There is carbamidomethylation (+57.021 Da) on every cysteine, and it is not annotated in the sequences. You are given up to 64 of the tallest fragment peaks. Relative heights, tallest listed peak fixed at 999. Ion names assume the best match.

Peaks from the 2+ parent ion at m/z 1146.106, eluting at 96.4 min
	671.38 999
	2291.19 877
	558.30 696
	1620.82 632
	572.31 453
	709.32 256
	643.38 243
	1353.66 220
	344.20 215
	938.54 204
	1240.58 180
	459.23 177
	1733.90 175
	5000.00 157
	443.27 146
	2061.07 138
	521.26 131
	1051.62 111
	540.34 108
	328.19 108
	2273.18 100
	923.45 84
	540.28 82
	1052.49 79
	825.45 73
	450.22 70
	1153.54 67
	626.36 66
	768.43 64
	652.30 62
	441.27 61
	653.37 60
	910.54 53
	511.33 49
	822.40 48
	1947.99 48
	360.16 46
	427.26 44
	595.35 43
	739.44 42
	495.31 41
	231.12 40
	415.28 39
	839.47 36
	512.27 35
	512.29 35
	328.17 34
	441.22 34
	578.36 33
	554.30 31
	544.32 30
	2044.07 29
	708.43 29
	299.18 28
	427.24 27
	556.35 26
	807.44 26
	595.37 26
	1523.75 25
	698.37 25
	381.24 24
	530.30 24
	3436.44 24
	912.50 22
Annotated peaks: b6 (671.38) | p (2291.19) | b5 (558.30) | y16 (1620.82) | y7 (709.32) | a6 (643.38) | y13 (1353.66) | b3 (344.20) | b9 (938.54) | y12 (1240.58) | y17 (1733.90) | b4 (443.27) | y20 (2061.07) | y5 (521.26) | b10 (1051.62) | int(LVD) (328.19) | y9 (923.45) | b5-18 (540.28) | y10 (1052.49) | b8 (825.45) | y4 (450.22) | y11 (1153.54) | b7 (768.43) | y6 (652.30) | int(LVDL) (441.27) | b6-18 (653.37) | a9 (910.54) | y8 (822.40) | y19 (1947.99) | int(VLVD) (427.26) | b2 (231.12) | a4 (415.28) | b8-18 (807.44) | y15 (1523.75) | a5 (530.30)
Candidate sequences:
1. MVLVDLPGIISTETIGMASDTK: tentative, 50%
2. MVLVDLPGIISTETLGMASDTK: tentative, 50%
The I/L forms fit the peaks equally well.

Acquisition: Species sampled: Adineta vaga. Experimental condition: material: whole animal soluble protein extract. Cleaved with trypsin. The mass spectrometer was timsTOF Pro.